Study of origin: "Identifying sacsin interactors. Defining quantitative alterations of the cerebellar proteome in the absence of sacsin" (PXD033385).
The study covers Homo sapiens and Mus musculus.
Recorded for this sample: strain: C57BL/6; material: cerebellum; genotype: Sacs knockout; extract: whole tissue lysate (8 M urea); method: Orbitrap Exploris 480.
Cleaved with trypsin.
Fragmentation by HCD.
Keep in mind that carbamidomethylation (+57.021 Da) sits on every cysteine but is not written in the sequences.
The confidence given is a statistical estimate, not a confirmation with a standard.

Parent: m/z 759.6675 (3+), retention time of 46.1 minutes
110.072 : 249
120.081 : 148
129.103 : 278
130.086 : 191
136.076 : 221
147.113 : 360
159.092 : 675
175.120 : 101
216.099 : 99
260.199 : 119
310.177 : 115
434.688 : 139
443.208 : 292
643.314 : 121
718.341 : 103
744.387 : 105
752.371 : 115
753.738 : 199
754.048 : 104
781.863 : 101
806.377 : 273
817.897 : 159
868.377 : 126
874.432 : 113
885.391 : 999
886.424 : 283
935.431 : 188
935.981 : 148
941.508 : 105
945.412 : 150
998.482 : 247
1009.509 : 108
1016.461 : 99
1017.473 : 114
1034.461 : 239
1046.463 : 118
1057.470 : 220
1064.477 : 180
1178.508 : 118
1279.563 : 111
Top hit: WTRNPDDITNEEYGEFYK 0.90
Molecular formula: C102H141N25O35 | Calculated mass: 2276.0022 Da | Mass error: -9.4 ppm | Share of listed intensity explained: 66% | Backbone bonds with an ion: 9 of 17 | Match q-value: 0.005 | Observed mass: 2275.981 Da | Specificity: one end was not made by the enzyme | Order taken from the database: W1-D7, G14-F16
What each peak is: b7+ (885.391); imm. W (159.092); y1+ (147.113); b7++ (443.208); y1-H2O+ (129.103); y6+ (806.377); b8+ (998.482); imm. Y (136.076); b17-NH3++ (1057.470); y1-NH3+ (130.086); y7+ (935.431); y8+ (1064.477); imm. F (120.081); b7-NH3++ (434.688); b7-NH3+ (868.377); y5+ (643.314); y8-H2O+ (1046.463); y9+ (1178.508); y2+ (310.177); y10+ (1279.563); int TN (216.099)